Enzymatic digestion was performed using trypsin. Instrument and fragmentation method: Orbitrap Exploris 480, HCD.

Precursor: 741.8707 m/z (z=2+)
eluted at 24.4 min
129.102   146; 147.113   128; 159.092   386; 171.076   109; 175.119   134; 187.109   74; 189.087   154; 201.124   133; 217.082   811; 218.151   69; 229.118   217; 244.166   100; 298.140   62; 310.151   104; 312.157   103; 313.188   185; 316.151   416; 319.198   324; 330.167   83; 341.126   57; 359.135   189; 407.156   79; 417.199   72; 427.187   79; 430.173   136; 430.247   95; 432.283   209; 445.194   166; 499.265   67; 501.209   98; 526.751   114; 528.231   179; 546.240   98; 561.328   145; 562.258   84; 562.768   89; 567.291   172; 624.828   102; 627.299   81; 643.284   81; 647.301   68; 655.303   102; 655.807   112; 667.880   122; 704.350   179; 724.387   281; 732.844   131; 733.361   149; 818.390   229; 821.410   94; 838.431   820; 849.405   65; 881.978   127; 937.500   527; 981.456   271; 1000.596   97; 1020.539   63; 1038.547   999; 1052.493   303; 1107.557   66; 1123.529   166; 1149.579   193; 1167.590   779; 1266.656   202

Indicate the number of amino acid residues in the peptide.
Length: 13 residues.

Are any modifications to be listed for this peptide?
No, nothing to report.

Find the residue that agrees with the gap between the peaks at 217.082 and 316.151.
The peaks are 99.069 apart, matching valine (V) with residue mass 99.068.

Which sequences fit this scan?
TDVETVNYEITAK
Certainty: 0.99
Other contenders: none

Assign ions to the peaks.
1038.547: y9 | 838.431: y7 | 217.082: b2 | 1167.590: y10 | 937.500: y8 | 316.151: b3 | 319.198: y3 | 724.387: y6 | 229.118: int. VE | 432.283: y4 | 1266.656: y11 | 1149.579: y10-H2O | 528.231: b5-H2O | 445.194: b4 | 189.087: a2 | 733.361: prec-NH3(2+) | 129.102: y1-H2O | 561.328: y5 | 201.124: y2-NH3 | 147.113: y1 | 312.157: int. VET-H2O | 624.828: y11-H2O(2+) | 546.240: b5 | 821.410: y7-NH3 | 330.167: int. VET | 627.299: b6-H2O | 427.187: b4-H2O | 407.156: int. NYE | 417.199: a4 | 218.151: y2 | 1020.539: y9-H2O | 298.140: b3-H2O

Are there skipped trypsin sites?
None were missed.

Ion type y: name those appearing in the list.
y1, y2, y3, y4, y5, y6, y7, y8, y9, y10 and y11.

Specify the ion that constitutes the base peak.
The peak at m/z 1038.547 is assigned to y9, which represents the last 9 residues (TVNYEITAK), charge 1+.